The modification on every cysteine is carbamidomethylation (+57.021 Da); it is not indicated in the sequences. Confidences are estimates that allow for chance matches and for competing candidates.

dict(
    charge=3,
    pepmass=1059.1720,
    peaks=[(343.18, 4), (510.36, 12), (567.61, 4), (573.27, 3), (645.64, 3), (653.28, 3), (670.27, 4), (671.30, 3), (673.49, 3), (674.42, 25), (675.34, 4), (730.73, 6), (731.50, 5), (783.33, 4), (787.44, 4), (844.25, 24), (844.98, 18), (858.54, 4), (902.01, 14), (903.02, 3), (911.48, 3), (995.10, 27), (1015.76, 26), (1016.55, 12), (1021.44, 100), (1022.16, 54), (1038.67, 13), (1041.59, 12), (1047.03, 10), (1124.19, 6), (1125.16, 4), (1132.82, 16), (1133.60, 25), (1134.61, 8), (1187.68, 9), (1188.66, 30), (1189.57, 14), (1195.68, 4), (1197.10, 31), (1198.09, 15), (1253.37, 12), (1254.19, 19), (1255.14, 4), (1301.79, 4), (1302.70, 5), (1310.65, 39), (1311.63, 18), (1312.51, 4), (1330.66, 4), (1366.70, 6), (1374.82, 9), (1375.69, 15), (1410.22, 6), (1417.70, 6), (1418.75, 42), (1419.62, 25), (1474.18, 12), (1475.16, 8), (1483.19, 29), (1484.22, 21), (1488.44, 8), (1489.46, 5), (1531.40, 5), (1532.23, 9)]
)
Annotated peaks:
y2: 343.18
y4: 573.27
y8++: 510.36
y12++: 674.42
y13++: 730.73
y14++: 787.44
y15++: 844.25
y16++: 902.01
y17++: 995.10
y19++: 1132.82
y20++: 1197.10
y21++: 1253.37
y22++: 1310.65
y24++: 1418.75
y25++: 1483.19
b7: 783.33
b8: 911.48
b10: 1187.68
b14++: 858.54
b18++: 1021.44
y12-NH3: 1330.66
y19-H2O++: 1124.19
y25-H2O++: 1474.18
b6-NH3: 653.28
Proposed sequence: LPESENLQEFWDNLIGGVDMVTDDDR[+6.0201]R[+6.0201]
Confidence: secure, 99%
PTMs: a heavy SILAC label on R26 and a heavy SILAC label on R27
Formula: C123[13C]12H207N37O49S
Calculated monoisotopic mass: 3174.4967 Da
Bond coverage: 16 of 26
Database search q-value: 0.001
Protein match: Fatty acid synthase (FASN, P49327)
Protein positions: 13-39
Organism: Homo sapiens

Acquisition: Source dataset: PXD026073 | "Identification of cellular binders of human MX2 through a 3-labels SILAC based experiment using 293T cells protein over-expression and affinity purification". Origin (species): Homo sapiens. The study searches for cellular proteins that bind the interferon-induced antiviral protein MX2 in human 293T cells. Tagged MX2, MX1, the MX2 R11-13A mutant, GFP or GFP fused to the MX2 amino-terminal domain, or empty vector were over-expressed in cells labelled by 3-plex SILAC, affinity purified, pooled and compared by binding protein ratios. The digesting enzyme was trypsin. MS used: LTQ Orbitrap Velos. Expect fragment mass errors of up to 0.5 m/z.